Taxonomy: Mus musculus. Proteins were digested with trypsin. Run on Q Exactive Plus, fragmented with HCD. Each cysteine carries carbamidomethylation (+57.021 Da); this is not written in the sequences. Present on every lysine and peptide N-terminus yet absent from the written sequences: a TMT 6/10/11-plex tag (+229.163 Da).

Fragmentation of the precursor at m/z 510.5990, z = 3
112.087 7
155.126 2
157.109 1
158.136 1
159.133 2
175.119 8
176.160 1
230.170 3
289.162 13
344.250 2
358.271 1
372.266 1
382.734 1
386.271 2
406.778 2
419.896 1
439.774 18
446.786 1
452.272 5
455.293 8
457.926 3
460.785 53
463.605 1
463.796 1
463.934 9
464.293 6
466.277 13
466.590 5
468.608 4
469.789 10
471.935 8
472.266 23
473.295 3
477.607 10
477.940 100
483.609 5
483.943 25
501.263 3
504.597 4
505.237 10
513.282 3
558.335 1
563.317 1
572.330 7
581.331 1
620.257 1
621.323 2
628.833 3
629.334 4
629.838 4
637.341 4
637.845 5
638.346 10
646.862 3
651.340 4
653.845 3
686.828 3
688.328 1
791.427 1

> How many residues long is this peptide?
8 residues in total.

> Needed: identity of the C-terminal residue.
Residue: arginine (R).

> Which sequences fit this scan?
1. RKS[Phospho]DSENR - 0.99

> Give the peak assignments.
precursor-98^3 = 477.940, y2 = 289.162, y4 = 505.237, y1 = 175.119, b6-98^2 = 572.330, immonium R-17 = 112.087, b4-98^2 = 464.293, precursor-18^3 = 504.597, b4^2 = 513.282, tag ion = 230.170, b1 = 386.271, b3-98^2 = 406.778, b6^2 = 621.323, y5 = 620.257, b2^2 = 372.266, y1-18 = 157.109

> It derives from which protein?
AP-3 complex subunit beta-1 (Ap3b1, Q9Z1T1), residues 759 to 766.